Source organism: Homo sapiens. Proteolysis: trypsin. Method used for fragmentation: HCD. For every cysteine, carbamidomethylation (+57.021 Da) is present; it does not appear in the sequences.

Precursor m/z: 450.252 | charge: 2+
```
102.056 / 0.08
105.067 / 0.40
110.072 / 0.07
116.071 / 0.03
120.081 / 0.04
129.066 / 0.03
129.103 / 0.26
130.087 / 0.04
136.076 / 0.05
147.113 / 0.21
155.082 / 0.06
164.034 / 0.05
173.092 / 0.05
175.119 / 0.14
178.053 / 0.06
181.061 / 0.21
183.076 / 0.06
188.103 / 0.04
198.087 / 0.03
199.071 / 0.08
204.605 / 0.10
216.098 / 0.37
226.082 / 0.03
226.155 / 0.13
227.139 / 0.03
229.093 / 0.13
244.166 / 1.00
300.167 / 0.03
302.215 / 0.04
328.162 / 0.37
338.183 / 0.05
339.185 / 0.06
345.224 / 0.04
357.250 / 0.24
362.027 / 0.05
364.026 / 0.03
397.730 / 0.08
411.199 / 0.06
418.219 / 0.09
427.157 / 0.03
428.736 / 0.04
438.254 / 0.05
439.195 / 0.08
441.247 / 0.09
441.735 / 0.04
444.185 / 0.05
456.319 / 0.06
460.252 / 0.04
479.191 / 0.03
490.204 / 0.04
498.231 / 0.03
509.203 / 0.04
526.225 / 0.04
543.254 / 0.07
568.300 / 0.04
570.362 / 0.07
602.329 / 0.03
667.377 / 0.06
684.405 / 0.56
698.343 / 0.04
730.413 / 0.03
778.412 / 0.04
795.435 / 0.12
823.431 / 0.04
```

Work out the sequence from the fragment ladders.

With a charge of 2+, the precursor at m/z 450.252 amounts to 898.489 Da as a neutral molecule.

y ladder as read from the C-terminus, with water plus a proton (19.018) as the base:
y1 147.113: +128.095 = K
y2 244.166: +97.053 = P
y3 357.250: +113.084 = L/I
y4 456.319: +99.069 = V
y5 570.362: +114.043 = N
y6 684.405: +114.043 = N
Mass difference, last y ion to MH+: 215.09 = a gap, perhaps N + T, or Q + S

b-ion series, N-terminus onward, starting at 1.007 (a proton):
b2 216.098: +215.091 = a gap, perhaps N + T, or Q + S
b4 444.185: +228.087 = a gap, perhaps M + P, or N + N
b5 543.254: +99.069 = V
Between the last b ion and the whole peptide (MH+ - H2O): 338.23 = residues not identified by this step

Combined: <gap 215.091>NNVLPK. These steps give only the mass of each gap. L stands for leucine or isoleucine, which have the same mass.

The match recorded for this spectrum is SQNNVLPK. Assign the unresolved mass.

215.091: SQ, 215.091 by calculation
The whole peptide comes to 898.487 Da, against 898.489 measured.

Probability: 99%
Explained peaks: 244.17 [y(2)] | 684.41 [y(6)] | 328.16 [internal-NNV] | 216.10 [b(2)] | 129.10 [y(1)-H2O] | 357.25 [y(3)] | 147.11 [y(1)] | 229.09 [internal-NN] | 226.16 [y(2)-H2O] | 795.44 [y(7)-NH3] | 441.25 [precursor-H2O++] | 199.07 [b(2)-NH3] | 570.36 [y(5)] | 543.25 [b(5)] | 667.38 [y(6)-NH3] | 456.32 [y(4)] | 444.19 [b(4)] | 130.09 [y(1)-NH3] | 441.74 [precursor-NH3++] | 188.10 [a(2)] | 526.23 [b(5)-NH3] | 427.16 [b(4)-NH3] | 227.14 [y(2)-NH3] | 198.09 [b(2)-H2O]